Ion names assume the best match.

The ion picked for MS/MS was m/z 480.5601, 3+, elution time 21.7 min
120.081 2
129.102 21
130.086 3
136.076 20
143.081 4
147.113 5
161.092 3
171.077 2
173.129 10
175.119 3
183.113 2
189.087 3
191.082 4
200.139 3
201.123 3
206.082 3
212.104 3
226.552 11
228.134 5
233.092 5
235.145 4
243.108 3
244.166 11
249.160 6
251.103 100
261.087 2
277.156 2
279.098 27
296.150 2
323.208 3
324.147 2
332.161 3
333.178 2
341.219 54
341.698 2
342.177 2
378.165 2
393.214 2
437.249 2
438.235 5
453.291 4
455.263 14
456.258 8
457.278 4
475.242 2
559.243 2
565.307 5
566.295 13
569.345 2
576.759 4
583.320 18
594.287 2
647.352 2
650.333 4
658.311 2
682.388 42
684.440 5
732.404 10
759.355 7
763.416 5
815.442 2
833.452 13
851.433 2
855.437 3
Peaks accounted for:
120.081 imm(F)
129.102 y1-H2O+
130.086 y1-NH3+
147.113 y1+
161.092 a2+
171.077 b2-H2O+
189.087 b2+
333.178 y3+
576.759 y10++
851.433 y7+
Sequences that fit: {"STVGDENFEKADK": 0.90}
Modified residues: none
Elemental formula: C60H94N16O25
Calculated mass: 1438.6576 Da
Precursor error: +0.6 ppm
Explained intensity: 9%
Source protein: Asparagine--tRNA ligase (asnS, H9UDQ9)
Location: 52-64
Probable second peptide in the scan: DYVQNPPK (2+, m/z 480.74): y2+ 244.166, b2+ 279.098, y3+ 341.219, b3+ 378.165, y4+ 455.263, y5+ 583.320, y6+ 682.388

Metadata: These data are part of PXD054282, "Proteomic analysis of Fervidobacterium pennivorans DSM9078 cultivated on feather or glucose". This one is from Fervidobacterium pennivorans DSM 9078. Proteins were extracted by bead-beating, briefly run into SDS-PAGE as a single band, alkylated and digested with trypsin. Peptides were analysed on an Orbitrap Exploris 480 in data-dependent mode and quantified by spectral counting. Conditions of this sample: strain: DSM 9078; genome: CP003260. Protease for the digest: trypsin. Data acquired on Orbitrap Exploris 480.